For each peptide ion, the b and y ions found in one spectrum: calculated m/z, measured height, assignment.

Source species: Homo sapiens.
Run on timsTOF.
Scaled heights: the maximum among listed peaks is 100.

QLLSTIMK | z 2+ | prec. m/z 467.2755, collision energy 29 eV
    242.150:15 [b2]
    278.153:26 [y2]
    355.234:17 [b3]
    391.237:18 [y3]
    492.285:10 [y4]
    543.314:16 [b5]
    579.317:100 [y5]
    656.398:9 [b6]
    692.401:7 [y6]
    787.438:18 [b7]
    805.485:8 [y7]

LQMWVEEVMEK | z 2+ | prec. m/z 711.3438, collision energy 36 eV
    242.150:31 [b2]
    276.155:27 [y2]
    373.190:24 [b3]
    407.196:30 [y3]
    506.264:17 [y4]
    559.270:28 [b4]
    635.307:56 [y5]
    658.338:26 [b5]
    764.349:83 [y6]
    863.418:77 [y7]
    916.423:21 [b7]
    1049.497:100 [y8]
    1180.538:19 [y9]
    1308.596:13 [y10]

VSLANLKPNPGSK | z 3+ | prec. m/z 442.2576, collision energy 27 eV
    291.166:30 [y3]
    300.161:38 [y6 2+]
    364.208:65 [y7 2+]
    388.219:55 [y4]
    412.255:29 [b8 2+]
    420.751:32 [y8 2+]
    477.772:11 [y9 2+]
    502.262:18 [y5]
    513.291:71 [y10 2+]
    569.833:45 [y11 2+]
    599.315:100 [y6]
    613.349:58 [y12 2+]
    727.410:52 [y7]
    840.494:23 [y8]
    954.537:28 [y9]
    1025.574:22 [y10]

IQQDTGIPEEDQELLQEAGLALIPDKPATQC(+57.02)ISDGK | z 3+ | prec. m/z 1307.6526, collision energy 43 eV
    485.235:56 [b4]
    586.283:50 [b5]
    643.305:43 [b6]
    756.389:68 [b7]
    765.385:75 [y14 2+]
    821.927:91 [y15 2+]
    1111.527:61 [b10]
    1416.679:100 [y13]
    1583.285:50 [y29 2+]

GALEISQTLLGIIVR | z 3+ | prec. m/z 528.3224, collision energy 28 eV
    242.150:90 [b3]
    371.193:69 [b4]
    387.271:58 [y3]
    500.355:69 [y4]
    506.829:100 [y9 2+]
    557.377:60 [y5]
    571.309:24 [b6]
    670.461:68 [y6]
    783.545:70 [y7]
    800.415:46 [b8]
    913.499:41 [b9]
    1012.651:37 [y9]
    1099.683:25 [y10]

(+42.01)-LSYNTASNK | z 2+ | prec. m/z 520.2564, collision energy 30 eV
    243.134:100 [b2]
    348.188:58 [y3]
    406.197:54 [b3]
    419.225:52 [y4]
    520.240:99 [b4]
    520.273:99 [y5]
    634.315:56 [y6]
    779.357:37 [b7]
    797.379:56 [y7]
    884.411:51 [y8]

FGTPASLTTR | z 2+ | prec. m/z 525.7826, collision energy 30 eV
    276.167:27 [y2]
    306.145:43 [b3]
    490.298:18 [y4]
    577.330:38 [y5]
    648.367:49 [y6]
    745.420:100 [y7]
    775.398:25 [b8]
    846.468:34 [y8]
    903.489:21 [y9]

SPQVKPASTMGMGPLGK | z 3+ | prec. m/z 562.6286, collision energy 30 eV
    313.151:60 [b3]
    317.218:54 [y3]
    398.222:52 [b8 2+]
    412.219:42 [b4]
    414.271:99 [y4]
    471.293:99 [y5]
    514.266:64 [b10 2+]
    540.314:68 [b5]
    573.786:80 [y12 2+]
    602.333:69 [y6]
    636.807:44 [b13 2+]
    637.833:100 [y13 2+]
    659.354:63 [y7]
    687.368:70 [y14 2+]
    708.404:27 [b7]
    751.397:46 [y15 2+]
    790.395:93 [y8]
    795.436:65 [b8]
    891.443:40 [y9]
    896.484:71 [b9]
    978.475:66 [y10]
    1027.524:45 [b10]
    1084.546:28 [b11]
    1146.565:26 [y12]
    1215.586:31 [b12]

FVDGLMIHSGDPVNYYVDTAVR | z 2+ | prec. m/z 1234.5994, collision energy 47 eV
    446.272:40 [y4]
    532.277:60 [b5]
    660.367:92 [y6]
    663.317:100 [b6]
    776.401:58 [b7]
    913.460:59 [b8]
    1000.492:79 [b9]
    1172.541:52 [b11]
    1296.658:43 [y11]